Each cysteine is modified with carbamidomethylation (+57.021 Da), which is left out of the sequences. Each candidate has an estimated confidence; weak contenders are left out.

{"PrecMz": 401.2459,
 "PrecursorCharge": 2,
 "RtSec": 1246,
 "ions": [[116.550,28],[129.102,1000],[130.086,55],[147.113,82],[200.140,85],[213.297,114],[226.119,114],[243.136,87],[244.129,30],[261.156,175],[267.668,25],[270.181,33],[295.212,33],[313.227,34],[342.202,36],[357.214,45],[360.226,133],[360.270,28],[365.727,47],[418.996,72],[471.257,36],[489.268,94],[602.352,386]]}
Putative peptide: AKLEVNK (high, 99%)
Modified residues: none
Calculated monoisotopic mass: 800.4756 Da
Matched intensity: 85%
Protein: Signal peptidase complex subunit 2 (SPC2, Q04969)
Location: 142-148
Organism: Saccharomyces cerevisiae
Peaks accounted for: 147.113 y1, 261.156 y2, 360.226 y3, 489.268 y4, 602.352 y5, 365.727 y6(2+), 200.140 b2, 313.227 b3, 129.102 y1-H2O, 130.086 y1-NH3, 244.129 y2-NH3, 471.257 y4-H2O, 357.214 y6-NH3(2+), 295.212 b3-H2O, 243.136 internal LE, 342.202 internal LEV

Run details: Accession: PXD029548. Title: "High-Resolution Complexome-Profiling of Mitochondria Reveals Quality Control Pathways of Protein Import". The sample material stems from Saccharomyces cerevisiae. Conditions of this sample: material: isolated mitochondria; extract: digitonin-solubilised protein complexes, blue native gel slice; fraction: gel slice 113. Proteins were subjected to digestion with trypsin. Instrument | Orbitrap Exploris 480.